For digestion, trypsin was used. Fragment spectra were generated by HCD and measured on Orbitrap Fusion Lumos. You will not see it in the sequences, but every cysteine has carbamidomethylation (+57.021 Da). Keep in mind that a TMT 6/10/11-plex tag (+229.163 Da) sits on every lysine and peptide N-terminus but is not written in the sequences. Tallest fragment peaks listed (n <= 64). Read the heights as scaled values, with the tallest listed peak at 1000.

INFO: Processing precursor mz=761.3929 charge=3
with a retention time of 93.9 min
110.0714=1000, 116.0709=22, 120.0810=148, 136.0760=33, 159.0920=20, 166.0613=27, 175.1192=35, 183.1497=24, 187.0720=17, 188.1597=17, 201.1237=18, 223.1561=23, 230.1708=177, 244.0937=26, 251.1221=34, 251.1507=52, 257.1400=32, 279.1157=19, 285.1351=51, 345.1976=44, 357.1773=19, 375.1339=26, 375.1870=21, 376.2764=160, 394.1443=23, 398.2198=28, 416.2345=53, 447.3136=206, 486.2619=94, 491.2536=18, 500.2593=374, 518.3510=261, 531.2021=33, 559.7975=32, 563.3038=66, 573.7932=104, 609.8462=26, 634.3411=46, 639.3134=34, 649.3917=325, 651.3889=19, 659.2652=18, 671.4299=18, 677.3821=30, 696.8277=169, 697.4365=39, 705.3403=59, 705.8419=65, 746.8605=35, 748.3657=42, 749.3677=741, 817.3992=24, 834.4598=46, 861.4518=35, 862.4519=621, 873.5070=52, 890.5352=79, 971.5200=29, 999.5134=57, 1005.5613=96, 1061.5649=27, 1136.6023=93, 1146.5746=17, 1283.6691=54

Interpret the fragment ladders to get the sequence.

The neutral mass of the precursor (m/z 761.3929, 3+) is 2281.157 Da.

Beginning at water plus a proton (19.018), read the y ions from the C-terminus:
y1 376.2764: +357.2586 = K(+229.16)
y2 447.3136: +71.0372 = A
y3 518.3510: +71.0374 = A
y4 649.3917: +131.0407 = M
y6 890.5352: +241.1435 = a gap, perhaps L/I + Q
y7 1005.5613: +115.0261 = D
y8 1136.6023: +131.0410 = M
y9 1283.6691: +147.0668 = F
Remaining mass between the last y ion and MH+: 998.50 = residues not identified by this step

b series | from N-terminus | start H+ (1.007):
b1 345.1976: +344.1903 = D with the terminal +229.16
b2 416.2345: +71.0369 = A
b3 563.3038: +147.0693 = F
b4 634.3411: +71.0373 = A
b5 749.3677: +115.0266 = D
b6 862.4519: +113.0842 = L/I
b7 999.5134: +137.0615 = H
b8 1146.5746: +147.0612 = F

Putting the steps together: DAFADLHFMD{241.1435}MAAK. This is not a full sequence. Each L may be isoleucine.

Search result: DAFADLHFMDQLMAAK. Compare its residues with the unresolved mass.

The gap of 241.1435 is QL, calculated 241.143.
Total: 2281.164 Da calculated, 2281.157 Da from the precursor.

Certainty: 99%
Ions assigned: 110.0714 = imm. H, 120.0810 = imm. F, 187.0720 = internal AD, 223.1561 = internal LH-CO, 230.1708 = intact tag, 244.0937 = internal DQ, 251.1221 = internal FM-CO, 251.1507 = internal LH, 257.1400 = internal HF-CO, 279.1157 = internal FM, 285.1351 = internal HF, 345.1976 = b1, 357.1773 = internal DQL, 375.1339 = internal MDQ, 376.2764 = y1, 394.1443 = internal FMD, 398.2198 = b2-H2O, 416.2345 = b2, 447.3136 = y2, 491.2536 = b7-H2O^2+, 500.2593 = b7^2+, 518.3510 = y3, 531.2021 = internal HFMD, 559.7975 = y8-H2O^2+, 563.3038 = b3, 573.7932 = b8^2+, 634.3411 = b4, 639.3134 = b9^2+, 649.3917 = y4, 696.8277 = b10^2+, 749.3677 = b5, 817.3992 = b12^2+, 834.4598 = a6, 862.4519 = b6, 873.5070 = y6-NH3, 890.5352 = y6, 971.5200 = a7, 999.5134 = b7, 1005.5613 = y7, 1136.6023 = y8, 1146.5746 = b8, 1283.6691 = y9